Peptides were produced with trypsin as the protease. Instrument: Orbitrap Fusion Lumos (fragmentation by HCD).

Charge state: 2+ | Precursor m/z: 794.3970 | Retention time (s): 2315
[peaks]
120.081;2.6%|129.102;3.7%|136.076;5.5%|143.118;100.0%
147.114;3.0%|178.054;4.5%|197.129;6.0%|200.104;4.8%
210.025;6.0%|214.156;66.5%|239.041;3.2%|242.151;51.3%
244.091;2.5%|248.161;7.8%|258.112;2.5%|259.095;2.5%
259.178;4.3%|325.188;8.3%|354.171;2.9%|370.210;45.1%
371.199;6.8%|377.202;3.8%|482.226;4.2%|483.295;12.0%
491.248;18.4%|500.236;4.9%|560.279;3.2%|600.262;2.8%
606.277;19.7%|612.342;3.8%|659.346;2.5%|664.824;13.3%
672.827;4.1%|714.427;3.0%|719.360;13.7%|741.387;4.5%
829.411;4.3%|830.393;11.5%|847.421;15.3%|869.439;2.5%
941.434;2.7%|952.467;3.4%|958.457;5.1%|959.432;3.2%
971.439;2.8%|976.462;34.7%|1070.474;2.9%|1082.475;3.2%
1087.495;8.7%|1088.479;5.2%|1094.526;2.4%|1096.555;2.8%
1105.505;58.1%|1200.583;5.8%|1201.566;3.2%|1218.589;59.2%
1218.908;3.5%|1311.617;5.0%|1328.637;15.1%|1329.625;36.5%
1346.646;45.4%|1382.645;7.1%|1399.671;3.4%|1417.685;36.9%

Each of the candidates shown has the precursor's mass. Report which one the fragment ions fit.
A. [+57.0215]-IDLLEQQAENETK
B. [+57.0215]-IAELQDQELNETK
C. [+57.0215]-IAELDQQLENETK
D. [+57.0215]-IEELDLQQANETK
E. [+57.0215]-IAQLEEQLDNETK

E, i.e. [+57.0215]-IAQLEEQLDNETK.

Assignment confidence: highly likely
Peak labels:
  147.114 y1
  248.161 y2
  377.202 y3
  491.248 y4
  606.277 y5
  719.360 y6
  847.421 y7
  976.462 y8
  1105.505 y9
  1218.589 y10
  1346.646 y11
  1417.685 y12
  242.151 b2
  370.210 b3
  483.295 b4
  612.342 b5
  741.387 b6
  869.439 b7
  129.102 y1-H2O
  829.411 y7-H2O
  830.393 y7-NH3
  958.457 y8-H2O
  959.432 y8-NH3
  1087.495 y9-H2O
  1088.479 y9-NH3
  1200.583 y10-H2O
  1201.566 y10-NH3
  1328.637 y11-H2O
  1329.625 y11-NH3
  664.824 y11-H2O 2+
  1399.671 y12-H2O
  143.118 a1
  214.156 a2
  200.104 int(AQ)
  258.112 int(EQ)
  259.095 int(EE)
  500.236 int(QLEE)